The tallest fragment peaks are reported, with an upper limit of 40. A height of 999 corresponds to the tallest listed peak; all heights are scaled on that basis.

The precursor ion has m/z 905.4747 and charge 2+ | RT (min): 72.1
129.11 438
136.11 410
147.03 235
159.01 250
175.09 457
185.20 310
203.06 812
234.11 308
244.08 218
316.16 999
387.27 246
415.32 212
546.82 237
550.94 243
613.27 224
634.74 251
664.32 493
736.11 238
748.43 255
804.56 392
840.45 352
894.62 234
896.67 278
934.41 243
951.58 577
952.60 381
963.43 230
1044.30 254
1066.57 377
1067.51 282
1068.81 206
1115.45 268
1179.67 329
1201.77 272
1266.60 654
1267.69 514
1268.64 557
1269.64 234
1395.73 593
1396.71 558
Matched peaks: 129.11 y1-H2O, 136.11 immonium Y, 147.03 y1, 175.09 a2, 203.06 b2, 234.11 y2, 316.16 b3, 387.27 a4, 415.32 b4, 613.27 b6-H2O, 804.56 y14^2, 840.45 y15^2, 896.67 precursor-H2O^2, 934.41 y8-NH3, 951.58 y8, 952.60 y8+i, 1066.57 y9, 1067.51 y9+i, 1179.67 y10, 1266.60 y11, 1267.69 y11+i, 1395.73 y12, 1396.71 y12+i
Proposed peptide: MALVESLDYLRGEVSK [almost certain, 99%]
Mods: none
Molecular formula: C79H132N20O26S
Calculated monoisotopic mass: 1808.9342 Da
Mass error: +0.3 ppm
Share of listed intensity explained: 67%
Protein: Midasin (Mdn1, A2ANY6)
Location: 4447-4462
Species: Mus musculus
Precursor neutral mass: 1808.935 Da

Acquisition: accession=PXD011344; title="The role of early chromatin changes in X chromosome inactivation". organism=Mus musculus. Sample details: strain: TX1072 female embryonic stem cell line or derived clone; material: embryonic stem cell nuclear extract; extract: anti-FLAG immunoprecipitation, on-bead digest. The proteins were cleaved with trypsin. Which instrument and fragmentation? Orbitrap Fusion and HCD. Fragments were measured at unit resolution, so match them within 0.5 m/z.